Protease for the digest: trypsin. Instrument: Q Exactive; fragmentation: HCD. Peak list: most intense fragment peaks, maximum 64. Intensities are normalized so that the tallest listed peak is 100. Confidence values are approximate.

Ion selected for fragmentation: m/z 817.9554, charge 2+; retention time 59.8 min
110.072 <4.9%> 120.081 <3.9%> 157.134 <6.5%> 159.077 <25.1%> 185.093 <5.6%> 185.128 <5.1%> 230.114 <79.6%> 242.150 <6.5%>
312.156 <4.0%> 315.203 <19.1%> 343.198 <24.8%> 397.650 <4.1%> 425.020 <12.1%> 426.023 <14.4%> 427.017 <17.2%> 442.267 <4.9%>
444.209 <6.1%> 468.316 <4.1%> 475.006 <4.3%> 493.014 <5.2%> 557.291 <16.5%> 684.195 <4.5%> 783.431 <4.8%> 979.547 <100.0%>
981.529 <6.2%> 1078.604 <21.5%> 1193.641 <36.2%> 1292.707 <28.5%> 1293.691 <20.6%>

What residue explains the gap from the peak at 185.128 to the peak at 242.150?
The gap comes to 57.022. The residue that fits is glycine (G), residue mass 57.021.

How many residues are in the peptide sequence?
The peptide is 16 residues long.

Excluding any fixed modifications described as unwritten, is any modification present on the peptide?
Yes. Modification entry: a heavy SILAC label on R16.

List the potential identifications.
TGAIVDVPVGEELLGR[Label:13C(6)15N(4)]
Reliability: firm, 99%

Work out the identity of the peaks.
159.077 = b2, 185.128 = y1, 230.114 = b3, 242.150 = y2, 312.156 = int DVP, 315.203 = a4, 343.198 = b4, 442.267 = b5, 468.316 = y4, 557.291 = b6, 783.431 = y7, 979.547 = y9, 1078.604 = y10, 1193.641 = y11, 1292.707 = y12

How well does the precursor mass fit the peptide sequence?
The deviation from the calculated m/z of 817.9530 is +2.9 ppm.